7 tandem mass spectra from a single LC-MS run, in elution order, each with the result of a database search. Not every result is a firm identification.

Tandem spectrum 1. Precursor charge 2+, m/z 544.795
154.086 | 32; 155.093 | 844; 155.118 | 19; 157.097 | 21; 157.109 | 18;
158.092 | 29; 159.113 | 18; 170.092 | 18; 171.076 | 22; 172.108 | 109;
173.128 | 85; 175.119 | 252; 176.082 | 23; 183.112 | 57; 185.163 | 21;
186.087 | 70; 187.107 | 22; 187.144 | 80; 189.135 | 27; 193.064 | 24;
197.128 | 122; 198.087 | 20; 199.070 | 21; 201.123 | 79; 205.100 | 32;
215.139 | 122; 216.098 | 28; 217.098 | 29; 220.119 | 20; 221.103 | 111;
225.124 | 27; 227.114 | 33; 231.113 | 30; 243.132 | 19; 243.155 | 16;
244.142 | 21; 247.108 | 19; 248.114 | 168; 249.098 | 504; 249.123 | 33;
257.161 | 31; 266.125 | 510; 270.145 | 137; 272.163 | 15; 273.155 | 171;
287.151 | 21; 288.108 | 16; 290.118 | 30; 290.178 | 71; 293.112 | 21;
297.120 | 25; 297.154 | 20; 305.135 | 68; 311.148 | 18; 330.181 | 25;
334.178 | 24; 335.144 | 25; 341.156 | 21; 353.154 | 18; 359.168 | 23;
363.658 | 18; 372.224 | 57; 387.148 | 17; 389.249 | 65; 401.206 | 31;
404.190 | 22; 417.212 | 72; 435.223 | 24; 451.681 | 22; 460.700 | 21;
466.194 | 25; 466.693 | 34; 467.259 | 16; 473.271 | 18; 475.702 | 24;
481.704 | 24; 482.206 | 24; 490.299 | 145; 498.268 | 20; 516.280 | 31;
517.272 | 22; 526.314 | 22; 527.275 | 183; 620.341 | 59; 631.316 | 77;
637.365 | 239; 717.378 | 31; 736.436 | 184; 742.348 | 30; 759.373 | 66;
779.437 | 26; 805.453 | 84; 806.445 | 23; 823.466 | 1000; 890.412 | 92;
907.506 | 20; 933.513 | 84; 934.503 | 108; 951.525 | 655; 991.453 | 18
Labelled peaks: 189.135: y1 +R(+14.02) | 290.178: y2 +T | 389.249: y3 +V | 490.299: y4 +T | 637.365: y5 +F | 736.436: y6 +V | 823.466: y7 +S | 951.525: y8 +Q | 266.125: b2 +HQ | 353.154: b3 +S | 172.108: y1-NH3 | 273.155: y2-NH3 | 372.224: y3-NH3 | 473.271: y4-NH3 | 620.341: y5-NH3 | 805.453: y7-H2O | 806.445: y7-NH3 | 933.513: y8-H2O | 934.503: y8-NH3 | 467.259: y8-H2O 2+ | 248.114: b2-H2O | 249.098: b2-NH3 | 335.144: b3-H2O | 159.113: SV-CO internal | 173.128: TV-CO internal | 183.112: TV-H2O internal | 187.107: SV internal | 198.087: QS-H2O internal | 201.123: TV internal | 216.098: QS internal | 231.113: FT-H2O internal | 249.123: FT internal | 334.178: SVF internal | 435.223: SVFT internal
Peptide matches:
* HQSVFTVTR(+14.02), 0.85
Share of listed intensity explained: 58%
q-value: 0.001
Neutral mass: 1087.575 Da

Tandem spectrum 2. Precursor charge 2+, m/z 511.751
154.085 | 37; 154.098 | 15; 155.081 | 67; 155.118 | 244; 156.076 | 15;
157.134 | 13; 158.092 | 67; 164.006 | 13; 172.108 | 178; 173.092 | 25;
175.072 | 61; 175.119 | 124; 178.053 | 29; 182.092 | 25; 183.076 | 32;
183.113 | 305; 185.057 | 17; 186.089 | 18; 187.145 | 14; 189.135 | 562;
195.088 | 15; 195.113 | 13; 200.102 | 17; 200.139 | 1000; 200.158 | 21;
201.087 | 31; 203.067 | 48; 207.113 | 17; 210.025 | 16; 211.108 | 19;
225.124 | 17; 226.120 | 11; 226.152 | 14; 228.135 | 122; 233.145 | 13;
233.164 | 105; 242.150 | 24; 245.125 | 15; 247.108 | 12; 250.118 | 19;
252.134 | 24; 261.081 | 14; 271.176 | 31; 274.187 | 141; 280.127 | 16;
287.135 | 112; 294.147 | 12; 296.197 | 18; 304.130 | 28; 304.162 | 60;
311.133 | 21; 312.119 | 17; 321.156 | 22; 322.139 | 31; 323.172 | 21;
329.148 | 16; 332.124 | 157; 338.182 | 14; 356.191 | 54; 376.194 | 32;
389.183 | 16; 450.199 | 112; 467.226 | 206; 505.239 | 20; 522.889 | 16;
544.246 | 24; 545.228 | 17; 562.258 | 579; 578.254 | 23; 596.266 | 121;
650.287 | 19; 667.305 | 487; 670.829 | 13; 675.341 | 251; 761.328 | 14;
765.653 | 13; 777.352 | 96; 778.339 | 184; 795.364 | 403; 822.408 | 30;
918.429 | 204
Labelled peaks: 175.119: y1 +R | 304.162: y2 +D(+14.02) | 467.226: y3 +Y | 596.266: y4 +E | 667.305: y5 +A | 795.364: y6 +Q | 228.135: b2 +NL | 356.191: b3 +Q | 158.092: y1-NH3 | 287.135: y2-NH3 | 450.199: y3-NH3 | 578.254: y4-H2O | 777.352: y6-H2O | 778.339: y6-NH3 | 389.183: y6-H2O 2+ | 211.108: b2-NH3 | 338.182: b3-H2O | 200.139: a2 | 172.108: QA-CO internal | 173.092: AE-CO internal | 183.076: AE-H2O internal | 200.102: QA internal | 201.087: AE internal | 242.150: LQ internal | 311.133: QAE-H2O internal | 329.148: QAE internal
Peptide matches:
* NLQAEYD(+14.02)R, 0.75
* NLQAEYDR(+14.02), 0.15
Too few site-determining ions to place the modification firmly.
Neutral mass: 1021.487 Da

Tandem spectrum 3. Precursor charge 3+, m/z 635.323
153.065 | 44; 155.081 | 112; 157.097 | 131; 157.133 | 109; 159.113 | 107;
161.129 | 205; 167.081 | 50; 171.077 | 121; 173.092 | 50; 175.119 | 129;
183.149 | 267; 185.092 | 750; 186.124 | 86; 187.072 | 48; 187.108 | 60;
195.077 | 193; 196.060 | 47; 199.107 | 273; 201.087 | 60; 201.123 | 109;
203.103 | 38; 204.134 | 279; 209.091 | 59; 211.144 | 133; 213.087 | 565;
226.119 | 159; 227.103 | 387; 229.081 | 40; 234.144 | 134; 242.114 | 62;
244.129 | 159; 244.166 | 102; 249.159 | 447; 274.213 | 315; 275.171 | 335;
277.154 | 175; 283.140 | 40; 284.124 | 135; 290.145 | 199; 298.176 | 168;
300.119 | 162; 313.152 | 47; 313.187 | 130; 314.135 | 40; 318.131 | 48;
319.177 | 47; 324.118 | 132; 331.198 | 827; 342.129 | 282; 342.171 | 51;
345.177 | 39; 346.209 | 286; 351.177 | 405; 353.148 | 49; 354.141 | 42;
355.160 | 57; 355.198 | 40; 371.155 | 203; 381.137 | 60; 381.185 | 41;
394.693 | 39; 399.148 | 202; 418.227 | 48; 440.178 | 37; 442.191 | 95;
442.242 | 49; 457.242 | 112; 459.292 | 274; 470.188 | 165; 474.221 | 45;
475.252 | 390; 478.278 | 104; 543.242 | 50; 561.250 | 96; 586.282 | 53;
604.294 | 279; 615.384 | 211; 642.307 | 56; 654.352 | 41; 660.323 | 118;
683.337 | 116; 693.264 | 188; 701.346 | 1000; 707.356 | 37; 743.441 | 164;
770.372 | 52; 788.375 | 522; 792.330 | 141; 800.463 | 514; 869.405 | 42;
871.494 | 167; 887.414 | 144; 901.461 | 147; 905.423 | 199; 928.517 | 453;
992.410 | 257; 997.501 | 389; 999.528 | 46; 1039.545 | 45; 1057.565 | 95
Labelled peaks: 234.144: y2 +SK | 331.198: y3 +P | 418.227: y4 +S | 475.252: y5 +G | 604.294: y6 +E | 701.346: y7 +P | 351.177: y7 2+ | 788.375: y8 +S | 394.693: y8 2+ | 901.461: y9 +L | 244.129: b2 +DK | 345.177: b3 +T | 173.092: b3 2+ | 474.221: b4 +E | 561.250: b5 +S | 660.323: b6 +V | 381.185: b7 2+ +T | 905.423: b9 +SG | 313.187: y3-H2O | 157.097: y3-H2O 2+ | 457.242: y5-H2O | 586.282: y6-H2O | 683.337: y7-H2O | 342.171: y7-H2O 2+ | 770.372: y8-H2O | 226.119: b2-H2O | 227.103: b2-NH3 | 543.242: b5-H2O | 642.307: b6-H2O | 887.414: b9-H2O | 242.114: SGP internal | 284.124: PEG internal | 298.176: PLS internal | 300.119: TES-H2O internal | 314.135: SPE internal | 318.131: TES internal | 355.198: SGPL internal | 371.155: SPEG internal
Peptide matches:
* DKTESVTSGPLSPEGSPSK with an M+1 precursor, 0.90
Share of listed intensity explained: 40%
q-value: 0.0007
Neutral mass: 1902.947 Da (M+1 peak)

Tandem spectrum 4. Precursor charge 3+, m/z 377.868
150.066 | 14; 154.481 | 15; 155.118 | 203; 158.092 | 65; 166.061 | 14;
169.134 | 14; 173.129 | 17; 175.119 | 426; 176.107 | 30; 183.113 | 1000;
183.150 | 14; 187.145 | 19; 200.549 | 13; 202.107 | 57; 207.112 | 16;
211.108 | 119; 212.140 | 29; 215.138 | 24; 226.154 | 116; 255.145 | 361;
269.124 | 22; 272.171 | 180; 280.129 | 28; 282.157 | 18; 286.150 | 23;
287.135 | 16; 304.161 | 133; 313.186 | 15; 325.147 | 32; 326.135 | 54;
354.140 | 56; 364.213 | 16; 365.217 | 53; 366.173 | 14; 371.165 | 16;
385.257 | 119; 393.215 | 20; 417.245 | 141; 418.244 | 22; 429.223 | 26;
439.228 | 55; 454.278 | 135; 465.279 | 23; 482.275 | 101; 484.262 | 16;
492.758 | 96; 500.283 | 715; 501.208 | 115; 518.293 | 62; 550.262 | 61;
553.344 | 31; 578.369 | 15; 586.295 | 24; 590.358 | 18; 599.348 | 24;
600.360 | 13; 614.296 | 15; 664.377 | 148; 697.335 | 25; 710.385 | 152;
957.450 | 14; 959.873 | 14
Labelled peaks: no assignments
Peptide matches: not identified
Neutral mass: 1130.582 Da

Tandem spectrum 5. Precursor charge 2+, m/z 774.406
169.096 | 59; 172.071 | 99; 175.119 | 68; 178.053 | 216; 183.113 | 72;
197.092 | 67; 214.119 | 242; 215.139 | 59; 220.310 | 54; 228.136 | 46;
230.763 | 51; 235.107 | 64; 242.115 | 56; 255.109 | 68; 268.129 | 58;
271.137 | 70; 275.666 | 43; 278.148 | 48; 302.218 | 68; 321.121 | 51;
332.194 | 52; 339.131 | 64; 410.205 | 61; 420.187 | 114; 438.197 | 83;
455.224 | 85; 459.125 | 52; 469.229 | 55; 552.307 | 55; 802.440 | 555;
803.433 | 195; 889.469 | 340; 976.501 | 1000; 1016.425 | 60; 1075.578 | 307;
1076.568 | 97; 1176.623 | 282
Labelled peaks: 802.440: y7 | 889.469: y8 +S | 976.501: y9 +S | 1075.578: y10 +V | 1176.623: y11 +T | 214.119: b2 +VN | 271.137: b3 +G | 197.092: b2-NH3 | 455.224: b5-H2O | 172.071: NG internal
Peptide matches:
* VNGTTVSSPSTSLQR(+14.02), 0.30
Neutral mass: 1546.797 Da

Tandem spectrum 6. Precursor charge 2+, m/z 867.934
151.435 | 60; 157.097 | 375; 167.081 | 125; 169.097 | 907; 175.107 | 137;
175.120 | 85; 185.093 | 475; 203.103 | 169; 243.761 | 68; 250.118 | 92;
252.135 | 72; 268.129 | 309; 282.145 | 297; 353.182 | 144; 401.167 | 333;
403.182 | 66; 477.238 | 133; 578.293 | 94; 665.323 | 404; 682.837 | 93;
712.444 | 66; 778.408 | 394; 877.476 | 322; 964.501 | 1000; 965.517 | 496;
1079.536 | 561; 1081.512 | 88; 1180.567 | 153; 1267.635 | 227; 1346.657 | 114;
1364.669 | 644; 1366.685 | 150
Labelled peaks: 175.120: y1 +R | 477.238: y4 +STN | 578.293: y5 +T | 665.323: y6 +S | 778.408: y7 +L | 877.476: y8 +V | 964.501: y9 +S | 1079.536: y10 +N(+0.98) | 1180.567: y11 +T | 1267.635: y12 +S | 1364.669: y13 +P | 682.837: y13 2+ | 203.103: b2 +TT | 1346.657: y13-H2O | 185.093: b2-H2O | 282.145: b3-H2O | 353.182: b4-H2O | 175.107: a2 | 169.097: PA internal | 401.167: PSTN(+0.98) internal | 403.182: TN(+0.98)SV internal
Peptide matches:
* TTPAPSTN(+0.98)SVLSTSTNR, 0.99
Share of listed intensity explained: 78%
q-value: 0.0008
Neutral mass: 1733.853 Da

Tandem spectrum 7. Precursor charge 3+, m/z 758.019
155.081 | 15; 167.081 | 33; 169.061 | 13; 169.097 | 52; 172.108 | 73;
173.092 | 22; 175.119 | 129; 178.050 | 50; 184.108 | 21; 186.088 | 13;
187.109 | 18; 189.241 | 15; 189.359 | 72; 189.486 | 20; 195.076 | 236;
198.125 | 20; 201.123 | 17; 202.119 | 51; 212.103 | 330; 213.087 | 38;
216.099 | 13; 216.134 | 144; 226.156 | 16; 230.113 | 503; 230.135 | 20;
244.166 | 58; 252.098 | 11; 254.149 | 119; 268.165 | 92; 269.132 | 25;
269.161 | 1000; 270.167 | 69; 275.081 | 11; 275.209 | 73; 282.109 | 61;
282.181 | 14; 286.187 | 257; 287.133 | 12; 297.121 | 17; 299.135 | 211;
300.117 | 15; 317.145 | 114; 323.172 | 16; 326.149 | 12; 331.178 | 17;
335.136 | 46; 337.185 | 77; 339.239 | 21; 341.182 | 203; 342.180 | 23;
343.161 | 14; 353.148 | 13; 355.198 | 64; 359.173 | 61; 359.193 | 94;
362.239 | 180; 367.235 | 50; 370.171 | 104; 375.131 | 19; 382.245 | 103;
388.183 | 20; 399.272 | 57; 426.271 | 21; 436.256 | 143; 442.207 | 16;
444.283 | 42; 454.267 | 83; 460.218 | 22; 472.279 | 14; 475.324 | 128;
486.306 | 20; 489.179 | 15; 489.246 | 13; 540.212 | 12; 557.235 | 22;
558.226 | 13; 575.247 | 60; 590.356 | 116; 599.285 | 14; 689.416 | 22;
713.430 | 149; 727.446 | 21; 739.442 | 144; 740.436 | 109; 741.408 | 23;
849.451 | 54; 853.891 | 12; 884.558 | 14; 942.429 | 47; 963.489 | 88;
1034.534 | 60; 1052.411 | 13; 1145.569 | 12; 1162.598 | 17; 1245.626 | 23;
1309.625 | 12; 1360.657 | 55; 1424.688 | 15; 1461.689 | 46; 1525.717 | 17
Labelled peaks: 275.209: y2 +KK | 362.239: y3 +S | 475.324: y4 +I | 590.356: y5 +D | 689.416: y6 +V | 849.451: y7 +C(+57.02) | 963.489: y8 +N | 1034.534: y9 +A | 1162.598: y10 +Q | 1309.625: y11 +M(+15.99) | 1525.717: y13 +TD | 942.429: y16 2+ +PNF | 230.113: b2 +TQ | 317.145: b3 +S | 388.183: b4 +A | 599.285: b6 +PN | 1145.569: y10-NH3 | 1245.626: y11-CH4SO | 1360.657: y12-CH4SO | 212.103: b2-H2O | 213.087: b2-NH3 | 299.135: b3-H2O | 300.117: b3-NH3 | 370.171: b4-H2O | 202.119: a2 | 287.133: QSA internal | 359.173: PNF internal | 375.131: C(+57.02)VD internal | 460.218: PNFT internal | 489.179: NC(+57.02)VD internal | 575.247: PNFTD internal
Peptide matches:
* TQSAPNFTDM(+15.99)QANC(+57.02)VDISKK with an M+1 precursor, 0.99
Share of listed intensity explained: 36%
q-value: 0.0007
Neutral mass: 2271.035 Da (M+1 peak)

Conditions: The sample was sourced from Mus musculus. Proteolytic enzyme: trypsin. Acquisition details: instrument Q Exactive, fragmentation HCD.